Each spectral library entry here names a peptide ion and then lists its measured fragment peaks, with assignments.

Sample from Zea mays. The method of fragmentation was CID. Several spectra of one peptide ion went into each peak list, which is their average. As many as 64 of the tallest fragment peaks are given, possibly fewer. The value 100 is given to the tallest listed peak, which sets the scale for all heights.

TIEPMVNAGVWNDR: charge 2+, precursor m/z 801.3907
(215.133, 12.6) <b2>; (328.160, 7.7) <internal-PMV>; (344.171, 17.8) <b3>; (358.206, 7.6); (368.170, 5.6);
(404.184, 5.7) <y3>; (439.192, 7.2); (441.232, 7.5) <b4>; (441.243, 6.8); (442.204, 8.9) <internal-PMVN>;
(442.219, 7.1); (442.225, 5.4); (497.211, 5.5); (524.276, 5.3); (524.298, 5.0);
(553.234, 10.1); (567.226, 5.2); (590.261, 34.5) <y4>; (591.253, 10.4); (592.265, 5.1);
(621.286, 6.9) <y11-17^2>; (621.779, 6.4) <y11-17^2 13C>; (624.268, 8.4); (629.793, 100.0) <y11^2>; (631.805, 6.5);
(644.367, 7.7); (658.873, 6.6); (669.327, 5.3); (670.329, 7.6); (671.292, 5.3);
(671.333, 15.1) <b6>; (689.328, 8.7) <y5>; (694.314, 42.7) <y12^2>; (708.315, 7.6); (746.347, 34.8) <y6>;
(766.903, 5.4); (792.862, 20.7) <precursor-17^2>; (793.405, 6.5); (795.421, 18.7); (803.368, 18.6);
(803.414, 14.4); (816.442, 11.5); (817.378, 14.8) <y7>; (856.420, 6.4) <b8>; (864.346, 7.8);
(865.448, 13.1); (866.351, 9.2); (866.471, 5.2); (867.448, 5.3); (931.427, 54.0) <y8>;
(983.481, 6.5); (1013.493, 5.2); (1022.540, 5.8); (1030.490, 22.7) <y9>; (1049.524, 8.4);
(1072.482, 5.9); (1106.544, 7.6); (1161.540, 6.9) <y10>; (1162.542, 8.8) <y10 13C>; (1258.587, 57.9) <y11>;
(1261.603, 6.0); (1353.655, 5.3); (1387.631, 9.2) <y12>; (1388.620, 9.5) <y12 13C>
Chance of being right: 99%

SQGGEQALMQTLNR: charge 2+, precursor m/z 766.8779
(216.096, 8.2) <b2>; (273.113, 9.3) <b3>; (289.155, 12.2) <y2>; (330.131, 10.5) <b4>; (402.237, 16.1) <y3>;
(441.161, 8.6) <b5-18>; (445.222, 10.6); (459.177, 19.4) <b5>; (476.202, 8.9); (503.285, 33.3) <y4>;
(528.274, 6.2); (547.237, 5.1); (554.209, 9.2); (556.266, 11.5); (569.223, 14.7) <b6-18>;
(587.232, 30.0) <b6>; (605.226, 10.2); (614.251, 6.6); (623.228, 8.1); (631.342, 64.7) <y5>;
(640.258, 12.3) <b7-18>; (641.244, 12.6) <b7-17>; (658.266, 36.3) <b7>; (659.324, 15.7) <y12^2>; (687.304, 6.6);
(723.353, 9.7) <y13^2>; (732.332, 7.1); (740.341, 10.4); (740.858, 14.3); (743.358, 11.6) <a8>;
(745.356, 10.2) <y6-17>; (749.845, 13.1); (753.340, 7.1) <b8-18>; (754.331, 15.5) <b8-17>; (757.341, 7.2);
(757.868, 15.2) <precursor-18^2>; (758.359, 39.6) <precursor-17^2>; (762.380, 100.0) <y6>; (768.861, 10.7); (771.352, 30.4) <b8>;
(844.436, 13.8); (875.464, 69.3) <y7>; (902.394, 15.4) <b9>; (933.383, 8.0); (946.500, 57.2) <y8>;
(961.474, 4.7); (1030.448, 15.7) <b10>; (1074.556, 38.9) <y9>; (1131.487, 6.4) <b11>; (1203.603, 11.3) <y10>;
(1260.624, 10.3) <y11>; (1317.637, 24.2) <y12>
Chance of being right: 99%